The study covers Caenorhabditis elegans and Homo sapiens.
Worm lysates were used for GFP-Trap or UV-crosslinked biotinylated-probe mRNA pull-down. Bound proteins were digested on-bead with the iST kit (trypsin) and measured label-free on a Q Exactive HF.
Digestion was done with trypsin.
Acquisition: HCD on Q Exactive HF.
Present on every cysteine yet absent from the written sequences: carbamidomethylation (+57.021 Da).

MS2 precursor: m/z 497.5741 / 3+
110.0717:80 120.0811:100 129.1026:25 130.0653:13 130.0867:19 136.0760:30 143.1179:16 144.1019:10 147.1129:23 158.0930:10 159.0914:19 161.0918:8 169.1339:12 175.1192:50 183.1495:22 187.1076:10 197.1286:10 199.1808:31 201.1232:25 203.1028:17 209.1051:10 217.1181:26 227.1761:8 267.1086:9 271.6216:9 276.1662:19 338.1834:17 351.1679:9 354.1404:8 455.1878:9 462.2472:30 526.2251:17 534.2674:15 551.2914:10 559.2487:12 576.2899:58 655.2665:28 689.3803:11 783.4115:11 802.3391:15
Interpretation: TSEHAEFLNWTR, near certain, 99%
Modified residues: none; Formula: C66H95N19O21; Precursor error: +3.7 ppm; Share of listed intensity explained: 56%; Bond coverage: 8 of 11; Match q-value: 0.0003; From protein: Delta(9)-fatty-acid desaturase fat-5 (fat-5, G5ED44); Position in protein: 278-289; Taxon: Caenorhabditis elegans; Residues whose order the peaks leave open: T1-H4
Peak labels: 110.0717 H immonium, 120.0811 F immonium, 158.0930 y(1)-NH3, 159.0914 W immonium, 161.0918 a(2), 175.1192 y(1), 209.1051 int HA, 267.1086 int EH, 276.1662 y(2), 354.1404 int SEH, 455.1878 b(4), 462.2472 y(3), 526.2251 b(5), 576.2899 y(4), 655.2665 b(6), 689.3803 y(5), 802.3391 b(7)